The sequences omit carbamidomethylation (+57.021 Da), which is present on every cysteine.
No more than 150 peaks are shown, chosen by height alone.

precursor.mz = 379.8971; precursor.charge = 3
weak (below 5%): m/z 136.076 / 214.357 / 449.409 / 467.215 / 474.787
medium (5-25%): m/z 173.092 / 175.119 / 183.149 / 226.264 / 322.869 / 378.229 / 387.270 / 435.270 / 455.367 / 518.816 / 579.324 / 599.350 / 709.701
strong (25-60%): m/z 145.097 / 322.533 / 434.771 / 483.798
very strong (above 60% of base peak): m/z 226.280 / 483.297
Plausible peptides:
1. TAPIRPDIVR [confident]
Molecular formula: C50H88N16O14 | Precursor mass error: +2.5 ppm | Cleavages seen: 7 of 9 | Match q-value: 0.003 | Protein match: Large ribosomal subunit protein uL4 C-terminal domain-containing protein (CHLRE_09g397697v5, A8J0I0) | Residues: 29-38 | Taxon: Chlamydomonas reinhardtii
Fragment ions:
- a2+, 145.097
- b2+, 173.092
- y1+, 175.119
- y8+++, 322.533
- y8+++ isotope, 322.869
- y6++, 378.229
- y3+, 387.270
- y7++, 434.771
- y7++ isotope, 435.270
- y8-NH3++, 474.787
- y8++, 483.297
- y8++ isotope, 483.798
- y9++, 518.816
- int(PIRPD), 579.324
- y5+, 599.350

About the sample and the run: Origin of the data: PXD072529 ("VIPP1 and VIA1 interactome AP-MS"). Species listed for the study: Synechocystis sp. PCC 6803 and Chlamydomonas reinhardtii. Conditions of this sample: extract: co-immunoprecipitation eluate, in-gel trypsin digest. The protease used was trypsin. Fragmentation technique: HCD.